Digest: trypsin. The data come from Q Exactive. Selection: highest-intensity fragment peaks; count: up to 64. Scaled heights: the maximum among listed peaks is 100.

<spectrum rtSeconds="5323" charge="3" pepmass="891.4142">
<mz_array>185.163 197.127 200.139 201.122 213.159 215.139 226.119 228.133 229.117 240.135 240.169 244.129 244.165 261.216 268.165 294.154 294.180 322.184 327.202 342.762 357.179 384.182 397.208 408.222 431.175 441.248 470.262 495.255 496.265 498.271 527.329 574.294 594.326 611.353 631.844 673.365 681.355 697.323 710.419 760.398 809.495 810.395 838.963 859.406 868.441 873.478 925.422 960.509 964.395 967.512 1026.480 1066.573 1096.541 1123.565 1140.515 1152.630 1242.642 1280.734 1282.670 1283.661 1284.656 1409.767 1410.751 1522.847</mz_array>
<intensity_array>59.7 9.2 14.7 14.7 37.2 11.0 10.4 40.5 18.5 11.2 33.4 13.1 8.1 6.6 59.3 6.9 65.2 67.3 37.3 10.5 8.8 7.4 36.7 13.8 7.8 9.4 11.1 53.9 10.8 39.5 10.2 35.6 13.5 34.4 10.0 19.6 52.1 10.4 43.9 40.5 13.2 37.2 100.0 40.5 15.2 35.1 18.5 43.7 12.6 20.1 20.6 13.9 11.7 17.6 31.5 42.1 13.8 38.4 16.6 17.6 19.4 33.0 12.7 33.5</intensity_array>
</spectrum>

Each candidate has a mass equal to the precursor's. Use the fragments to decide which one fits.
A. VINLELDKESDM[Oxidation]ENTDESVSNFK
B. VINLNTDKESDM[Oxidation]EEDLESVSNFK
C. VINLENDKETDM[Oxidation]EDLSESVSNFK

A, sequence VINLELDKESDM[Oxidation]ENTDESVSNFK. Matched b and y ions stand at 11 for A, 8 for B and 8 for C.

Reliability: 99%
Annotated peaks: {"y2": 294.180, "a2": 185.163, "y4": 495.255, "y6": 681.355, "b3": 327.202, "y7": 810.395, "b2": 213.159, "y10": 1140.515, "y9": 1026.480, "y8": 925.422, "y3": 408.222, "y5": 594.326, "int. INLE": 470.262, "int. NLE": 357.179, "int. DESV": 431.175}